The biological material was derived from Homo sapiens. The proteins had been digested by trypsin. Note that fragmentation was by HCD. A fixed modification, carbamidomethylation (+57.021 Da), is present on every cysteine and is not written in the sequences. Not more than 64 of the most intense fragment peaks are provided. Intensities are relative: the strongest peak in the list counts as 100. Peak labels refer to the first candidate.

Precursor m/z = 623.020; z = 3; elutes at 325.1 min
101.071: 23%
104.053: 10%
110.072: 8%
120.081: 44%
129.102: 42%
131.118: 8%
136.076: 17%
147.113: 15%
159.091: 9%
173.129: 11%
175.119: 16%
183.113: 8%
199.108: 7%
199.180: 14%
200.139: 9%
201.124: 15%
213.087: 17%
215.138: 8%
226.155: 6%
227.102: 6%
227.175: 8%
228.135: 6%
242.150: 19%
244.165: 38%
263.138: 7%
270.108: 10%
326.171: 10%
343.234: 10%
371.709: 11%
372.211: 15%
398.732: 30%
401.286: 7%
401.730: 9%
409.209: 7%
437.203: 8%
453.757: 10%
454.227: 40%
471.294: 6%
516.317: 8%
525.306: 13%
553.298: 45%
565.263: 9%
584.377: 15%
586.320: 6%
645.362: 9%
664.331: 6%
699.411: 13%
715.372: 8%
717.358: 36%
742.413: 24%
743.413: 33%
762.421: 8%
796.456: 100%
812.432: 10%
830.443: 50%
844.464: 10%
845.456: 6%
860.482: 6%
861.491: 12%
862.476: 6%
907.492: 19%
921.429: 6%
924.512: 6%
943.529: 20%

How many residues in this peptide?
It has 17 residues.

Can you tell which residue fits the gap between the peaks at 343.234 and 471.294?
For a gap of 128.060, the match is glutamine (Q), with residue mass 128.059.

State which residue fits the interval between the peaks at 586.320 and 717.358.
A residue mass of 131.040, that of methionine (M), matches the observed gap of 131.038.

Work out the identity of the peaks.
y1 +K 147.113, y2 +P 244.165, y3 +V 343.234, y4 +Q 471.294, y5 +L 584.377, y7 +PD 796.456, y7++ 398.732, y8 +Q 924.512, b2 +AK 200.139, b6 586.320, b7 +M 717.358, b8 +L 830.443, b9 +L 943.529, y1-H2O 129.102, y2-H2O 226.155, y8-NH3 907.492, y8-H2O++ 453.757, b2-NH3 183.113, int. PDL 326.171, int. LQPD 454.227, int. PDLQV 553.298, Q immonium 101.071, M immonium 104.053

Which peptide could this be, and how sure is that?
AKESLGMLLQPDLQVPK
Certainty: confident, 99%

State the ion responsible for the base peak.
It is y7 at m/z 796.456: the last 7 residues (PDLQVPK), charge 1+.

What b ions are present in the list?
b2, b6, b7, b8 and b9.

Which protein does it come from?
Spermatogenesis-associated protein 31H1 (SPATA31H1, Q68DN1), residues 189 to 205.